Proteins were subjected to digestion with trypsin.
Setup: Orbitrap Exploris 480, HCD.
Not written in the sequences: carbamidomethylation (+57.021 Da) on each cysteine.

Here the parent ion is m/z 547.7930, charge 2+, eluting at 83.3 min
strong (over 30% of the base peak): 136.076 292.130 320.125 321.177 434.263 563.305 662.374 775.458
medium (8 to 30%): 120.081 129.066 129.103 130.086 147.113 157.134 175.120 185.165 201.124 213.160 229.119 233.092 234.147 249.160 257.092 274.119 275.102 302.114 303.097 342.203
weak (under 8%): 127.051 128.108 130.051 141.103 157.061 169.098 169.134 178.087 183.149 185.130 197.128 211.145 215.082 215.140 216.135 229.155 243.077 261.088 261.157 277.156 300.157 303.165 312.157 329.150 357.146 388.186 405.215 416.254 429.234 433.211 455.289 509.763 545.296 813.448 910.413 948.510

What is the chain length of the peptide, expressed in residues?
9 residues in total.

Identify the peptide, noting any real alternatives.
(+42.01)-NYIVEISSK 0.85

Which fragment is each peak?
147.113 y1 | 234.147 y2 | 321.177 y3 | 434.263 y4 | 563.305 y5 | 662.374 y6 | 775.458 y7 | 157.061 b1 | 320.125 b2 | 433.211 b3 | 129.103 y1-H2O | 130.086 y1-NH3 | 216.135 y2-H2O | 303.165 y3-H2O | 416.254 y4-H2O | 545.296 y5-H2O | 302.114 b2-H2O | 303.097 b2-NH3 | 129.066 a1 | 292.130 a2 | 405.215 a3 | 185.165 int IV-CO | 201.124 int IS | 213.160 int IV | 229.119 int VE | 249.160 int YI-CO | 277.156 int YI | 342.203 int IVE | 429.234 int VEIS | 455.289 int IVEI | 136.076 immonium Y

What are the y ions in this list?
y1, y2, y3, y4, y5, y6 and y7.

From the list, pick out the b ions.
b1, b2 and b3.